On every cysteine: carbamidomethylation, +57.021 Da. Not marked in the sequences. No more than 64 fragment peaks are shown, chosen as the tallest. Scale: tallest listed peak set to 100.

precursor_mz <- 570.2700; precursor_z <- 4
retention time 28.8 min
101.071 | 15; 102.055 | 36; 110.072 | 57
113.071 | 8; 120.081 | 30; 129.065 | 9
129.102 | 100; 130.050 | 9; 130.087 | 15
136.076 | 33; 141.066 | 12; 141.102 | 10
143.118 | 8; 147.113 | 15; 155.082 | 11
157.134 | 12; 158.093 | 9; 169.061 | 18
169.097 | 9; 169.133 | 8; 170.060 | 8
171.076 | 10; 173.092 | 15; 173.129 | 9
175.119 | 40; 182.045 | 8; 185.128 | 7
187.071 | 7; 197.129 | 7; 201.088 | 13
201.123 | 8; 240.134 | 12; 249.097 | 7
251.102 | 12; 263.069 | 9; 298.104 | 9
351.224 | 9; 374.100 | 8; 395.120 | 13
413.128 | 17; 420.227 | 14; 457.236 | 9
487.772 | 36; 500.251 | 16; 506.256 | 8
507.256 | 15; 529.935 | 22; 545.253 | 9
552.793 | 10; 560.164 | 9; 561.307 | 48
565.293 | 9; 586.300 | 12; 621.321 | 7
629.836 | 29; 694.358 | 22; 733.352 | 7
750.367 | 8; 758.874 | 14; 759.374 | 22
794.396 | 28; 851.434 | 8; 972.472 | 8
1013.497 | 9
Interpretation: EGEDM(ox)IAEEHFGSEKIRER
Match confidence: high
Runners-up: none
PTMs: oxidation on M5
Calculated monoisotopic mass: 2277.0332 Da
Error: +7.8 ppm
Matched intensity: 55%
Cleavages seen: 9 of 18
Protein: Spectrin beta chain, non-erythrocytic 1 (SPTBN1, Q01082)
Location: 700-718
Protein's organism: Homo sapiens
Measured neutral mass: 2277.051 Da
Fragment matches:
ion	m/z
y_1	175.12
y_5++	351.22
y_8++	487.77
y_9++	561.31
y_10++	629.84
y_10+++	420.23
y_11++	694.36
y_12++	758.87
y_12+++	506.26
y_13++	794.40
y_13+++	529.94
b_2	187.07
y_1-NH3	158.09
y_9-NH3++	552.79
y_10-NH3++	621.32
y_12-NH3++	750.37
b_2-H2O	169.06
b_3-H2O	298.10
b_4-H2O	413.13
b_5-H2O	560.16
a_1	102.06
int(IA-CO)	157.13
int(AE-CO)	173.09
int(IA)	185.13
int(AE)	201.09
int(DM(ox))	263.07
immonium H	110.07
immonium F	120.08
y_12++ isotope	759.37

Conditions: Organism of origin: Homo sapiens. The protease here was trypsin. Dissociation method: HCD.